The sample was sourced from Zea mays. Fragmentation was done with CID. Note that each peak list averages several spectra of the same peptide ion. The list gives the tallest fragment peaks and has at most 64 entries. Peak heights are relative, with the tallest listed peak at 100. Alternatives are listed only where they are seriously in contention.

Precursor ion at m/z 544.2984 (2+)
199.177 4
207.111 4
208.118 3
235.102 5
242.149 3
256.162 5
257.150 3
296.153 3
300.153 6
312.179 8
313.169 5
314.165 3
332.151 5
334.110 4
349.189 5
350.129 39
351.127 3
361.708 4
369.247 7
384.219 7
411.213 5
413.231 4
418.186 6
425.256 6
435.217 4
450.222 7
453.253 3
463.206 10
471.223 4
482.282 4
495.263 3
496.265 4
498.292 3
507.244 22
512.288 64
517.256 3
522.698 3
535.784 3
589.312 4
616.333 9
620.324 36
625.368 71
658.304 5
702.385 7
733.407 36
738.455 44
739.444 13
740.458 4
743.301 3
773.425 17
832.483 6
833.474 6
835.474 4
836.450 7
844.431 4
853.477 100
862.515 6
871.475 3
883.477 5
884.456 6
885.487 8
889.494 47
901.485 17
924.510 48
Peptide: YADLLSLHR
Estimated confidence: 0.99
Modifications: none; Matched intensity: 54%; Backbone bonds with an ion: 7 of 8; Residues the ladder does not order: H8-R9
Interpreted peaks: 207.111: a2 | 235.102: b2 | 300.153: int. ADL | 312.179: y2 | 350.129: b3 | 351.127: b3 iso1 | 413.231: int. ADLL | 425.256: y3 | 435.217: a4 | 463.206: b4 | 495.263: y4-NH3 | 512.288: y4 | 535.784: precursor-NH3^2+ | 625.368: y5 | 738.455: y6 | 835.474: y7-H2O | 836.450: y7-NH3 | 853.477: y7 | 924.510: y8